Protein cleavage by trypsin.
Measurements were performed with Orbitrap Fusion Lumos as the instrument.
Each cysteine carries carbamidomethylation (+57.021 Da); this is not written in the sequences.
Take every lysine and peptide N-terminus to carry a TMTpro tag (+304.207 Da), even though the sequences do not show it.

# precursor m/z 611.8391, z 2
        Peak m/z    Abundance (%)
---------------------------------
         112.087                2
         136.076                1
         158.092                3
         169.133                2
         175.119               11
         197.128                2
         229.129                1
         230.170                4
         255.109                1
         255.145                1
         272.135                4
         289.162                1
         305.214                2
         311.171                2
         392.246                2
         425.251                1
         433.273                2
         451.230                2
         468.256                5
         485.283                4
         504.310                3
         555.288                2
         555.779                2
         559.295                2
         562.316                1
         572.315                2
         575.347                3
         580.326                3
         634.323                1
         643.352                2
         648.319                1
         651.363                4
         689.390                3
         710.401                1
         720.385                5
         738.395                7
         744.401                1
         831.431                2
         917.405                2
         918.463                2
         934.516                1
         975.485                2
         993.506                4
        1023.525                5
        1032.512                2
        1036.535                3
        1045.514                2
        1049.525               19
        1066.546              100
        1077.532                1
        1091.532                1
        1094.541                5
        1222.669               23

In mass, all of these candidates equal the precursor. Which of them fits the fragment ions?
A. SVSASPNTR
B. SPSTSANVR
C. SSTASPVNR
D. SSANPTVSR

The answer is C. The counts of b and y ions that match are 3 for A, 3 for B, 12 for C and 4 for D.

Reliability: firm, 99%
Labelled peaks:
112.09 R-NH3 immonium
158.09 y(1)-NH3
175.12 y(1)
272.14 y(2)-NH3
289.16 y(2)
305.21 tag ion
311.17 internal PVN
392.25 b(1)
468.26 y(4)-NH3
485.28 y(4)
555.29 y(5)-NH3
562.32 b(3)-H2O
572.32 y(5)
580.33 b(3)
643.35 y(6)
651.36 b(4)
710.40 a(5)
720.39 b(5)-H2O
738.40 b(5)
744.40 y(7)
831.43 y(8)
934.52 b(7)
1222.67 precursor